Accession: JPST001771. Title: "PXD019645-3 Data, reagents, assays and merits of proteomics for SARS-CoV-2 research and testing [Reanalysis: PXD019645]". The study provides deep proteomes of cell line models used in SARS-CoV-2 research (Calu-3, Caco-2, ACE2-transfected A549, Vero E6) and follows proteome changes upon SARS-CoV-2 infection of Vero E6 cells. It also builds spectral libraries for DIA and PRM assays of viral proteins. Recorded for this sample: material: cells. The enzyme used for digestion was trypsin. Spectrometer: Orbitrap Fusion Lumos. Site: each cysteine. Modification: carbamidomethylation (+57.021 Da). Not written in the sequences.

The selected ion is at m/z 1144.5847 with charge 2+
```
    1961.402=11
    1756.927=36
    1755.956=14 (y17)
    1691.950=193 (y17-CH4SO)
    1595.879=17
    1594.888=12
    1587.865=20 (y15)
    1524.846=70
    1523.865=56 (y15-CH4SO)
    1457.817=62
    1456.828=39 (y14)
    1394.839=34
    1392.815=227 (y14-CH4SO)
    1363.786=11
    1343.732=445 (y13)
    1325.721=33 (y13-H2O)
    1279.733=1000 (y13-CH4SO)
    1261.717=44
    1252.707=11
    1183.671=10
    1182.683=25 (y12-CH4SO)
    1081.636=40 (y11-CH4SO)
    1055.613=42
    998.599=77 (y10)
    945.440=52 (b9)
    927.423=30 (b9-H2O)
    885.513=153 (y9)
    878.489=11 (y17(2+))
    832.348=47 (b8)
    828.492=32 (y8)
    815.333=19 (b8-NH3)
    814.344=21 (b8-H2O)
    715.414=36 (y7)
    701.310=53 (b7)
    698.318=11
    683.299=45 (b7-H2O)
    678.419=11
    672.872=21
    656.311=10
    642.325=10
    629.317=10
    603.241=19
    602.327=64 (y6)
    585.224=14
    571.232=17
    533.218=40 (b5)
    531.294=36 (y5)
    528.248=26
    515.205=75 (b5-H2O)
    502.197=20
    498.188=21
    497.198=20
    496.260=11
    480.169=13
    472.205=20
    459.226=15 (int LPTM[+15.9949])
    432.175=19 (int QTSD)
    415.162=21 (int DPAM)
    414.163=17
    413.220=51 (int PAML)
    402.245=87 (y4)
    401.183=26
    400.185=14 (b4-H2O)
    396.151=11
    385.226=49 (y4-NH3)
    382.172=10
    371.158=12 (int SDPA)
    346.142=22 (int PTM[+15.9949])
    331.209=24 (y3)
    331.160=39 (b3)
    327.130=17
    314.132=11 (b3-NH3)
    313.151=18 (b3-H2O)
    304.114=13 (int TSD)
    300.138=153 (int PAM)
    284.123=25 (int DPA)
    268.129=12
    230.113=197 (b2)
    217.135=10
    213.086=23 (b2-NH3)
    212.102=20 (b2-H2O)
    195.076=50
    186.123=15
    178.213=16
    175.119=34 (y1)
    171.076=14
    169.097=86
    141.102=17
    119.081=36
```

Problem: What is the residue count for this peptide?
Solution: A total of 22 residues.

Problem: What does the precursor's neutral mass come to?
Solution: 2287.155 Da, obtained as 2 × (m/z − 1.00728).

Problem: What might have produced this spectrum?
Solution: TQTSDPAMLPTM[+15.9949]IGLLAEAGVR - 0.99

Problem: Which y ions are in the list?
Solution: y1, y3, y4, y5, y6, y7, y8, y9, y10, y13, y14, y15 and y17.

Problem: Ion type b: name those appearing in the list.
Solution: b2, b3, b5, b7, b8 and b9.